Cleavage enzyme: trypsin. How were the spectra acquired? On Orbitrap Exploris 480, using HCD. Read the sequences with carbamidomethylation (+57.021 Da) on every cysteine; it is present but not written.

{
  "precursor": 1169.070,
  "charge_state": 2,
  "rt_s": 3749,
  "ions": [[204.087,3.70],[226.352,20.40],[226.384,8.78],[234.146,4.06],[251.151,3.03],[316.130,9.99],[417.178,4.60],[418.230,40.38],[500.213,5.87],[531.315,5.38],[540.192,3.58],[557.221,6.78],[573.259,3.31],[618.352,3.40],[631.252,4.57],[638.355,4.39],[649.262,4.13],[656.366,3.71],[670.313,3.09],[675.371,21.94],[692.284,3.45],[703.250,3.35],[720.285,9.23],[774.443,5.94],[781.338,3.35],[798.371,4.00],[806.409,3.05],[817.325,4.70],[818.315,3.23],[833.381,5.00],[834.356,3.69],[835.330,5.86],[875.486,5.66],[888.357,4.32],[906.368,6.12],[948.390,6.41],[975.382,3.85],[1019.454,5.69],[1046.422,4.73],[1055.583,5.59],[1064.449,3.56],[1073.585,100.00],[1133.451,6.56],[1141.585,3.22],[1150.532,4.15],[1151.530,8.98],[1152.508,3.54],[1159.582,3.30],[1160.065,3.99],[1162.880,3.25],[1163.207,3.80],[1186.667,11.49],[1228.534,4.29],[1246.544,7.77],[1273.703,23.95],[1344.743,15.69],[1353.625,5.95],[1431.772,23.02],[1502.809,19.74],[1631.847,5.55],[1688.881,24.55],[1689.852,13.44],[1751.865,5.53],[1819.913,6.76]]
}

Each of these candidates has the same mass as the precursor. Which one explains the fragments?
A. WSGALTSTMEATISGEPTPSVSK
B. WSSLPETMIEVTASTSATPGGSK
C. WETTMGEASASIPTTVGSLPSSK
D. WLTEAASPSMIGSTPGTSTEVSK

C, which is WETTMGEASASIPTTVGSLPSSK. Ion matches (b and y): 2 for A, 1 for B, 21 for C and 1 for D.

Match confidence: 98%
Fragment matches: 234.146 y2; 316.130 b2; 417.178 b3; 418.230 y4; 500.213 b4-H2O; 531.315 y5; 618.352 y6; 631.252 b5-H2O; 649.262 b5; 675.371 y7; 774.443 y8; 817.325 b7-H2O; 835.330 b7; 875.486 y9; 888.357 b8-H2O; 906.368 b8; 975.382 b9-H2O; 1046.422 b10-H2O; 1055.583 y11-H2O; 1073.585 y11; 1133.451 b11-H2O; 1160.065 p-H2O++; 1186.667 y12; 1246.544 b12-H2O; 1273.703 y13; 1344.743 y14; 1431.772 y15; 1502.809 y16; 1631.847 y17; 1688.881 y18; 1819.913 y19